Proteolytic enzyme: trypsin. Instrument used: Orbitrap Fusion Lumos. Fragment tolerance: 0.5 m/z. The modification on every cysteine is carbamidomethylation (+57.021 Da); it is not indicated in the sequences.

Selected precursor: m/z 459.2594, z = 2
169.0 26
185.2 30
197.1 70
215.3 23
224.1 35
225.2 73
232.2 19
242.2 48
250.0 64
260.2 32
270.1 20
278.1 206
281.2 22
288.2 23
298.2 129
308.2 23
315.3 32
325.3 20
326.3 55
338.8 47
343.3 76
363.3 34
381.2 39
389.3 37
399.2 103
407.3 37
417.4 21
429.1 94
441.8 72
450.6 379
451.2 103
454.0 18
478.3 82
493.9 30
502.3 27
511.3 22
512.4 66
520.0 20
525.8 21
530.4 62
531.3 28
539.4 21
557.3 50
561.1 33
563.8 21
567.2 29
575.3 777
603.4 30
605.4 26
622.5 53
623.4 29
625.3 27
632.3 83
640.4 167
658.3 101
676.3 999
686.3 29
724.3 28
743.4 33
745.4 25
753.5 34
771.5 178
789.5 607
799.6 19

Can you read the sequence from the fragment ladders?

For the precursor at m/z 459.2594 in charge state 2+, the neutral mass is 916.504 Da.

y-ion series, C-terminus onward, starting at 19.018 (water plus a proton):
y2 278.1: +259.1 = tentatively C(+57.02) + V, or K/Q + M, order unknown
y3 407.3: +129.2 = E
y4 478.3: +71.0 = A
y5 575.3: +97.0 = P
y6 676.3: +101.0 = T
y7 789.5: +113.2 = L/I
The last y ion falls 128.0 short of MH+, which corresponds to K/Q

b-ion ladder, read starting at the N-terminus, from a single proton (1.007):
b2 242.2: +241.2 = tentatively K/Q + L/I, order unknown
b3 343.3: +101.1 = T
b5 511.3: +168.0 = tentatively A + P, order unknown
b6 640.4: +129.1 = E
b7 771.5: +131.1 = M
From the final b ion to the whole peptide (MH+ minus water): 128.0 = K/Q

The peptide in the match is KLTPAEMK, at 916.505 Da by calculation. Note that the steps do not separate L from I or K from Q.

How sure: very high, 99%
Peaks accounted for: 278.1 y2 +MK, 407.3 y3 +E, 478.3 y4 +A, 575.3 y5 +P, 676.3 y6 +T, 789.5 y7 +L, 242.2 b2 +KL, 343.3 b3 +T, 511.3 b5 +PA, 640.4 b6 +E, 771.5 b7 +M, 260.2 y2-H2O, 389.3 y3-H2O, 557.3 y5-H2O, 658.3 y6-H2O, 224.1 b2-H2O, 225.2 b2-NH3, 325.3 b3-H2O, 326.3 b3-NH3, 622.5 b6-H2O, 753.5 b7-H2O, 315.3 a3, 743.4 a7, 450.6 precursor-H2O²⁺, 451.2 precursor-NH3²⁺